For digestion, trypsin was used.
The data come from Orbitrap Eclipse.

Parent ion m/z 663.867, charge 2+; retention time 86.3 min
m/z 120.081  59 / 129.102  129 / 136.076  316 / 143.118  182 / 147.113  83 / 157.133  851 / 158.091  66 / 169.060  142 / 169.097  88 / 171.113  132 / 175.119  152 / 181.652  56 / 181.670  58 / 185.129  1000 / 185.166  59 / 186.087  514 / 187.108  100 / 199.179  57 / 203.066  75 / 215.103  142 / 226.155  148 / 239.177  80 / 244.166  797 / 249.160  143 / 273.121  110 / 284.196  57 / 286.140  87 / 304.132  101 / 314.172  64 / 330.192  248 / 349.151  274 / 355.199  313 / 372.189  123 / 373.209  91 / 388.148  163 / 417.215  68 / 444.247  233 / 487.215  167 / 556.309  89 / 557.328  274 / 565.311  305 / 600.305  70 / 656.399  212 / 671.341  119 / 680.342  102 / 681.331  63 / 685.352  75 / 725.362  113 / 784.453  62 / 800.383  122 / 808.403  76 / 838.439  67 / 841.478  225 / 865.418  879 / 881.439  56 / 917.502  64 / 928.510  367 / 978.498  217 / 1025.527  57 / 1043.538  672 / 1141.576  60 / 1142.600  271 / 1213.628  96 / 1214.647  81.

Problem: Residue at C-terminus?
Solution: Lysine, written K.

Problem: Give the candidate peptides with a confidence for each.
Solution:
1. LAVDSGQVLAEPK | very high

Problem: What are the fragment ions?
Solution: y1-H2O = 129.102 | int(AV-CO) = 143.118 | y1 = 147.113 | a2 = 157.133 | int(AV) = 171.113 | b2 = 185.129 | int(VD-CO) = 187.108 | int(DS) = 203.066 | int(VD) = 215.103 | y2-H2O = 226.155 | y2 = 244.166 | int(SGQ) = 273.121 | b3 = 284.196 | int(AVD) = 286.140 | int(LAE) = 314.172 | y3-H2O = 355.199 | int(SGQV) = 372.189 | y3 = 373.209 | int(DSGQ) = 388.148 | y4 = 444.247 | y5 = 557.328 | y6 = 656.399 | b7 = 671.341 | y7 = 784.453 | y8 = 841.478 | y9 = 928.510 | y10-H2O = 1025.527 | y10 = 1043.538 | y11 = 1142.600
Another precursor seems to contribute: ANYIGQDGLYGR (2+, m/z 663.83): y1 = 175.119 | b2 = 186.087 | b3 = 349.151 | y5 = 565.311 | y6 = 680.342 | y8 = 865.418 | y9 = 978.498